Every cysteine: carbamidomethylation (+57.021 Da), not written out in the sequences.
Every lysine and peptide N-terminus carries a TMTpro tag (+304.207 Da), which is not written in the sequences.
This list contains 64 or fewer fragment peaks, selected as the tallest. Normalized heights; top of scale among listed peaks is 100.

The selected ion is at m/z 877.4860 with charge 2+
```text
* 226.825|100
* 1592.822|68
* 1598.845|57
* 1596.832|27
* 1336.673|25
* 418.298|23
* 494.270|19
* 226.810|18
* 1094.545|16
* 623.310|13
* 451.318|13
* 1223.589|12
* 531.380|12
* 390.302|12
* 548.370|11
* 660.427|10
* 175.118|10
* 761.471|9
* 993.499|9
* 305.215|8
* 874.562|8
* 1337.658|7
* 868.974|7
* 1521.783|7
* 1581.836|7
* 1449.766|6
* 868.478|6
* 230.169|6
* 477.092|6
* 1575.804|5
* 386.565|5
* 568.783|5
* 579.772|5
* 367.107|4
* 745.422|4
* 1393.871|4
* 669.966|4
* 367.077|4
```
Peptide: LLETLQEEGYVR
Conf.: very strong, 99%
Chemical formula: C72[13C]7H129N17[15N]2O25
Calculated mass: 1752.9583 Da
Precursor error: -0.5 ppm
Share of listed intensity explained: 35%
Neutral mass: 1752.957 Da
Fragment ions:
mz,ion
175.118,y1+
305.215,whole tag
390.302,a1+
418.298,b1+
494.270,y4+
531.380,b2+
623.310,y5+
660.427,b3+
761.471,b4+
868.478,p-H2O++
868.974,p-NH3++
874.562,b5+
993.499,y8+
1094.545,y9+
1223.589,y10+
1336.673,y11+

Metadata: The digesting enzyme was trypsin. The mass spectrometer used for acquisition was Orbitrap Fusion Lumos.